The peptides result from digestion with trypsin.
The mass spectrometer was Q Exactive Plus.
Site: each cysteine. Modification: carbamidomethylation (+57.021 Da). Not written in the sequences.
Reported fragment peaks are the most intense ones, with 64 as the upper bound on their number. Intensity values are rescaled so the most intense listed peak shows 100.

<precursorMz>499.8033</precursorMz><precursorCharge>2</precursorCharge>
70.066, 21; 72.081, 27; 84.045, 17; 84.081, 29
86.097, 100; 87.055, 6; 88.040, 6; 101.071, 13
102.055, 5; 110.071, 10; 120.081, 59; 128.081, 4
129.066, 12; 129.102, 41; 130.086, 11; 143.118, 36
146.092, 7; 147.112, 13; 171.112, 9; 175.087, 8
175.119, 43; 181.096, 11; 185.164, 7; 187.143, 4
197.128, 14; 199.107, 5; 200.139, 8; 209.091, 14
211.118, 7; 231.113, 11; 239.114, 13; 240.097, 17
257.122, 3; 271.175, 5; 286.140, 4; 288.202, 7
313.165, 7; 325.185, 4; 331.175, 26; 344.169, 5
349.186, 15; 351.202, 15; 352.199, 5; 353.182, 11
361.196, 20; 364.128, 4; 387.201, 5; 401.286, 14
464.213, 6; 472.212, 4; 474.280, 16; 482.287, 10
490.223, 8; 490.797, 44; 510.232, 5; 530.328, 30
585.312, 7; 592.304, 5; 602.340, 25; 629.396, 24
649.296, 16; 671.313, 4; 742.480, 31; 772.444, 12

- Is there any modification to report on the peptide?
  No modification to report.

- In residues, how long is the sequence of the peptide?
  8 amino acid residues.

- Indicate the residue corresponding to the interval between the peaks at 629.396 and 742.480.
  The difference is 113.084, which corresponds to leucine or isoleucine (L/I), residue mass 113.084.

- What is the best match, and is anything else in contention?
  QQLVELLR [confident]

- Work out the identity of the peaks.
  72.081 → imm V
84.045 → imm E-H2O
86.097 → imm L/I
101.071 → a1
102.055 → imm E
175.119 → y1
239.114 → b2-H2O
240.097 → b2-NH3
257.122 → b2
271.175 → y2-NH3
288.202 → y2
352.199 → b3-H2O
353.182 → b3-NH3
401.286 → y3
490.797 → p-H2O++
530.328 → y4
629.396 → y5
742.480 → y6

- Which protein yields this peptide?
  Myocardin-related transcription factor A (Mrtfa, Q8K4J6), residues 582 to 589.

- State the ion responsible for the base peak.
  Assignment for m/z 86.097: imm L/I, i.e. the immonium ion of leucine or isoleucine.

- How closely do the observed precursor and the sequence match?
  The calculated m/z equals 499.8033; accordingly, the error equals 0.0 ppm.